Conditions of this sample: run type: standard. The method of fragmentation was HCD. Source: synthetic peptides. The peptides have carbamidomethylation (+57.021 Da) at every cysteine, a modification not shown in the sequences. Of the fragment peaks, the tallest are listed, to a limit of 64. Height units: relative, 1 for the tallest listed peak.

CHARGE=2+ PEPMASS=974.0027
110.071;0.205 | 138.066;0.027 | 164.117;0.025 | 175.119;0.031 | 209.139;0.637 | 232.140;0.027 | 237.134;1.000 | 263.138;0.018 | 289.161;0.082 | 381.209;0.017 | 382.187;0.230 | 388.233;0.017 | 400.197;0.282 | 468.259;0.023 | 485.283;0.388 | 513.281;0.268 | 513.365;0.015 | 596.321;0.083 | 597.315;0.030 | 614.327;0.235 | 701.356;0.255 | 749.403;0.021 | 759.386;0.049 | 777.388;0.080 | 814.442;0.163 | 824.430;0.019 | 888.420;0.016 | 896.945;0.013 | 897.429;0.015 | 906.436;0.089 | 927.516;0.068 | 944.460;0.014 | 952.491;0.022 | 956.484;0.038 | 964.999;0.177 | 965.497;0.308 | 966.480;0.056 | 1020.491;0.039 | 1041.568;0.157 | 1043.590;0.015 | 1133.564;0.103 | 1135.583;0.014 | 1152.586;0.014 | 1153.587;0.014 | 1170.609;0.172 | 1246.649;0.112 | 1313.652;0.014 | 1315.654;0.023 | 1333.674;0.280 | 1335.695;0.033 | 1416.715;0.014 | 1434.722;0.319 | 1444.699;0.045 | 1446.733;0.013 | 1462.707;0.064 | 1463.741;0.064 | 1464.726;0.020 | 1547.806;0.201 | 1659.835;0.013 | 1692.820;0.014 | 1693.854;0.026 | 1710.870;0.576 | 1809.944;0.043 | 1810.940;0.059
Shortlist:
* HVYLTYENLLSEPVGGR, 99%
PTMs: none
Formula: C88H135N23O27
Explained intensity: 92%
Precursor neutral mass: 1945.991 Da
Order taken from the database: none
Fragment assignments: {"imm. H": 110.071, "y1": 175.119, "a2": 209.139, "y2": 232.140, "b2": 237.134, "internal-VY": 263.138, "y3": 289.161, "b3-H2O": 382.187, "y4": 388.233, "b3": 400.197, "y5-NH3": 468.259, "y5": 485.283, "b4": 513.281, "b5-H2O": 596.321, "b5": 614.327, "y7": 701.356, "a6": 749.403, "b6-H2O": 759.386, "b6": 777.388, "y8": 814.442, "b7-H2O": 888.420, "b7": 906.436, "y9": 927.516, "precursor-H2O++": 964.999, "precursor-NH3++": 965.497, "y10": 1041.568, "b9": 1133.564, "y11-NH3": 1153.587, "y11": 1170.609, "b10": 1246.649, "b11": 1333.674, "y13-H2O": 1416.715, "y13": 1434.722, "b12-H2O": 1444.699, "b12": 1462.707, "y14": 1547.806, "y15-NH3": 1693.854, "y15": 1710.870, "y16": 1809.944, "y16 iso1": 1810.940}